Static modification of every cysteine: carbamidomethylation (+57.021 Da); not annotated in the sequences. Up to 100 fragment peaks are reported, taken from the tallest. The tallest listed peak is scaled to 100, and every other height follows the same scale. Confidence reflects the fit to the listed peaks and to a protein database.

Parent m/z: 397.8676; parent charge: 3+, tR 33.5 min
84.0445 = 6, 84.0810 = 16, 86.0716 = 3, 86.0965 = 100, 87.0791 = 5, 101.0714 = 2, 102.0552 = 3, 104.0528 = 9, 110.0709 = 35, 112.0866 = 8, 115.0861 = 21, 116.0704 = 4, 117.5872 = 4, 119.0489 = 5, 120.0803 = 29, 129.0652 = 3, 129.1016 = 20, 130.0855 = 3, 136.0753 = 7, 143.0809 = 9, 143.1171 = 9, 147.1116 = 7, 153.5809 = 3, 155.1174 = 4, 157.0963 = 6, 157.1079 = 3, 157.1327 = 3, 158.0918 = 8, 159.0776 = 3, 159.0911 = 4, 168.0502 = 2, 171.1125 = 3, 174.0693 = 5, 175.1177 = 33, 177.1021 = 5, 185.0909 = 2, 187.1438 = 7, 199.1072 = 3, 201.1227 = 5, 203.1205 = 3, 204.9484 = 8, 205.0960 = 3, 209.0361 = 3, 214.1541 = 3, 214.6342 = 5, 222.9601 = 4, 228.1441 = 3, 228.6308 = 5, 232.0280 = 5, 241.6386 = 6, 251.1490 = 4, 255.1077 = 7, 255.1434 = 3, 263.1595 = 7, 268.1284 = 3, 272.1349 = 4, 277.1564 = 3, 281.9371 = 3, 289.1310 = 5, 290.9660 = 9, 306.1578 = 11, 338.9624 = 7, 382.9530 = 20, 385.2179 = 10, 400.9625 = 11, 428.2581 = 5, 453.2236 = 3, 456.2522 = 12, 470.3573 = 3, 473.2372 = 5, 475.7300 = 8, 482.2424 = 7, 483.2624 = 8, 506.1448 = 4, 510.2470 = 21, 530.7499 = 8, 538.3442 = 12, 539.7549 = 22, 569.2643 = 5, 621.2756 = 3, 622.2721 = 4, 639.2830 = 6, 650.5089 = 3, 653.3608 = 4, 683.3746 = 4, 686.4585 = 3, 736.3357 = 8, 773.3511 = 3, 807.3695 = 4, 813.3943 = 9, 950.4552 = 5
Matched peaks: y1 = 175.1177, y2 = 306.1578, y2++ = 153.5809, y3 = 453.2236, y4 = 510.2470, y5 = 639.2830, y6 = 736.3357, y7 = 807.3695, y8++ = 482.2424, y9++ = 539.7549, b3 = 385.2179, b4 = 456.2522, b4++ = 228.6308, b5++ = 277.1564, y1-H2O = 157.1079, y1-NH3 = 158.0918, y2-NH3 = 289.1310, y5-H2O = 621.2756, y8-H2O++ = 473.2372, y9-H2O++ = 530.7499, a2 = 201.1227, a4 = 428.2581, int(GF-CO) = 177.1021, int(GF) = 205.0960, int(RA) = 228.1441, int(DR) = 272.1349, immonium E-H2O = 84.0445, immonium L/I = 86.0965, immonium E = 102.0552, immonium M = 104.0528, immonium R-NH3 = 112.0866, immonium F = 120.0803
Interpretation: LDRAPEGFMR (prob. 99%)
Mods: none; Elemental formula: C51H82N16O15S; Precursor error: -4.7 ppm; Cleavages seen: 9 of 9; Precursor neutral mass: 1190.581 Da

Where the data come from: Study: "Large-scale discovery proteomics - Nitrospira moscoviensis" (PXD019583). The sample was sourced from Nitrospira moscoviensis. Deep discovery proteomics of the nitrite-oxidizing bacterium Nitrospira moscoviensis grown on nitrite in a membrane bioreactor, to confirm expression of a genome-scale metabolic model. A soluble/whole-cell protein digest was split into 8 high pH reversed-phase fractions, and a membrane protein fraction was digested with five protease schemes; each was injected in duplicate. The sample: run type: fraction series; strain: M-1; genome: NZ_CP011801.1; material: cells; medium: NOB mineral salts medium with nitrite; setting: membrane bioreactor, steady state; extract: soluble protein fraction, high pH reversed-phase fractionated; fraction: high pH fraction 4. The digest was prepared with trypsin. The instrument was Q Exactive.